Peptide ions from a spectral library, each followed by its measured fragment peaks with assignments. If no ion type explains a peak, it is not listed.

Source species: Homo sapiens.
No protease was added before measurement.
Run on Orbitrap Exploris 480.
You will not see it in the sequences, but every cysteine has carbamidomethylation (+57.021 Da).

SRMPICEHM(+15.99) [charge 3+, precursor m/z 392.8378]
102.055 70 E immonium
104.053 317 M immonium
110.071 190 H immonium
133.043 161 C(cam) immonium
188.094 275 b3²⁺
227.115 166 b2-NH3
239.114 102 y2-CH4SO
244.141 416 b2
303.113 268 y2
375.181 999 b3
414.141 91 y3-H2O
427.141 159 internal-CEH
432.155 89 y3
528.188 301 y4-CH4SO
557.321 113 a5
574.174 88 y4-H2O
585.319 185 b5
592.187 789 y4
Certainty: firm